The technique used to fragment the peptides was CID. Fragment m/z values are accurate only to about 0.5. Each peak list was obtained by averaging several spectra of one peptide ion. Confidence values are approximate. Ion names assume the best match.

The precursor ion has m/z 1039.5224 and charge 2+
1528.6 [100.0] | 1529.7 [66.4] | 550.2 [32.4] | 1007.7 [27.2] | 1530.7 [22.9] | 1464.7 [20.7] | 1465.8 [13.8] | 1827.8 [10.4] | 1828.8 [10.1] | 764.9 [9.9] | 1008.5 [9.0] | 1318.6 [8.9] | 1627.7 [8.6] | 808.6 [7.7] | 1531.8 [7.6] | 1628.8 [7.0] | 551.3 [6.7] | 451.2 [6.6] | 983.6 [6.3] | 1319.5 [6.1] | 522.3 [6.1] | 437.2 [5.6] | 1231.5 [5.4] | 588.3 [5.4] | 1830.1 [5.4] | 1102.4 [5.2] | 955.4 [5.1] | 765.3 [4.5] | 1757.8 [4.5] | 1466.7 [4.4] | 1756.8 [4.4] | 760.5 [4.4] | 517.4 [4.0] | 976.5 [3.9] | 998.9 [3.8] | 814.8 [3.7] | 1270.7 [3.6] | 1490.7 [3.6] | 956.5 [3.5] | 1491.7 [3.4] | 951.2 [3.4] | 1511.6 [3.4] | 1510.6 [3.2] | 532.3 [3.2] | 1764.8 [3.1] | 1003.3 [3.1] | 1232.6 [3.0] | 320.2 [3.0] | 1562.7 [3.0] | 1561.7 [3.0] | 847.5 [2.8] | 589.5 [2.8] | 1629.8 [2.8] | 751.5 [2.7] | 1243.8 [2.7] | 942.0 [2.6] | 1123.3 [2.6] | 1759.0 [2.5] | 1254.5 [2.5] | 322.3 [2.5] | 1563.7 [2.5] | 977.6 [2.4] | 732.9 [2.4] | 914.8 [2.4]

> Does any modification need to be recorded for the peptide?
Yes. Mods: oxidation on M10.

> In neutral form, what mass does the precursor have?
A neutral mass of 2077.030 Da follows from (m/z − 1.00728) × 2.

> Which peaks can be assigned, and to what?
| m/z | ion |
|---|---|
| 588.3 | y5 |
| 955.4 | y8 +FGY |
| 1102.4 | y9 +M[Oxidation] |
| 1231.5 | y10 +E |
| 1318.6 | y11 +S |
| 1528.6 | y13 +PL |
| 764.9 | y13^2 |
| 1627.7 | y14 +V |
| 1756.8 | y15 +E |
| 1827.8 | y16 +A |
| 451.2 | b4 |
| 550.2 | b5 +V |
| 760.5 | b7 +PL |
| 847.5 | b8 +S |
| 976.5 | b9 +E |
| 1490.7 | b13 |
| 1561.7 | b14 +A |
| 1510.6 | y13-H2O |
| 1511.6 | y13-NH3 |
| 532.3 | b5-H2O |
| 522.3 | a5 |
| 551.3 | b5 iso1 |
| 956.5 | y8 iso1 |
| 977.6 | b9 iso1 |
| 1232.6 | y10 iso1 |
| 1319.5 | y11 iso1 |
| 1491.7 | b13 iso1 |
| 1529.7 | y13 iso1 |
| 1562.7 | b14 iso1 |
| 1628.8 | y14 iso1 |
| 1757.8 | y15 iso1 |
| 1828.8 | y16 iso1 |

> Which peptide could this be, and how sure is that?
1) IHAEVPLSEM[Oxidation]FGYATQLR (99%)

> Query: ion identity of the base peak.
The peak at m/z 1528.6 comes from y13, that is, the last 13 residues (PLSEMFGYATQLR), charge 1+.